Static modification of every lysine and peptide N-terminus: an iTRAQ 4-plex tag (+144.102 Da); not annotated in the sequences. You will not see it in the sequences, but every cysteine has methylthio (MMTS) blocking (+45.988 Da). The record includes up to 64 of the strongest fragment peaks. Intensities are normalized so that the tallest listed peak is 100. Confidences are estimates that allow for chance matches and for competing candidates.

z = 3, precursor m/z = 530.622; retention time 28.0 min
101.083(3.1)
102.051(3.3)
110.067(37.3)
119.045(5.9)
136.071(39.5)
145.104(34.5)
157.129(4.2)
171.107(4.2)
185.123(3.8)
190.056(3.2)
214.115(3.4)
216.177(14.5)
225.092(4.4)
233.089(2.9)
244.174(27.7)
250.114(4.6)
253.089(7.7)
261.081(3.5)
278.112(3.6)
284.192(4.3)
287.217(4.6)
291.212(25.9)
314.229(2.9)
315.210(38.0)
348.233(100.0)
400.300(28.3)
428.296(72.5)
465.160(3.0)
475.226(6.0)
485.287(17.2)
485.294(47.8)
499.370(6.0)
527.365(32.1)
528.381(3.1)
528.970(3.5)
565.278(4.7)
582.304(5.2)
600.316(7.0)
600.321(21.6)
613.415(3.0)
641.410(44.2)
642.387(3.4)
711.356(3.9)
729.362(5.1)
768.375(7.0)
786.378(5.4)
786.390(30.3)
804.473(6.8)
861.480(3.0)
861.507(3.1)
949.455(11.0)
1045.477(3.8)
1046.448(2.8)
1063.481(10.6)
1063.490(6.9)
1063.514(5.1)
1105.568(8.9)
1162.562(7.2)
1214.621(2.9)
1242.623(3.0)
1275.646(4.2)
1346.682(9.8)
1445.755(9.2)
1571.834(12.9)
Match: VALVNYGEDHGK (confidence 0.99)
PTMs: only the fixed ones; Chemical formula: C65[13C]6H112N18[15N]2O21; Theoretical neutral mass: 1588.8453 Da; Backbone bonds with an ion: 11 of 11; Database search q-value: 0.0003; Neutral mass: 1588.844 Da; Residues the ladder does not order: none
Fragment ions: 291.212 = y1; 348.233 = y2; 485.294 = y3; 600.321 = y4; 729.362 = y5; 786.390 = y6; 949.455 = y7; 475.226 = y7 2+; 1063.490 = y8; 1162.562 = y9; 1275.646 = y10; 1346.682 = y11; 244.174 = b1; 315.210 = b2; 428.296 = b3; 527.365 = b4; 641.410 = b5; 804.473 = b6; 861.507 = b7; 1105.568 = b9; 1242.623 = b10; 582.304 = y4-H2O; 711.356 = y5-H2O; 768.375 = y6-H2O; 1045.477 = y8-H2O; 1046.448 = y8-NH3; 287.217 = a2; 400.300 = a3; 499.370 = a4; 613.415 = a5; 1214.621 = a10; 278.112 = internal NY; 465.160 = internal YGED

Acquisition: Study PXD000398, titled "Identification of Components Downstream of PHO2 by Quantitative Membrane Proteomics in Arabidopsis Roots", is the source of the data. Taxon: Arabidopsis thaliana. Experimental condition: material: root; fraction: SCX fraction 48. Proteolytic enzyme: trypsin. The mass spectrometer used for acquisition was TripleTOF 5600.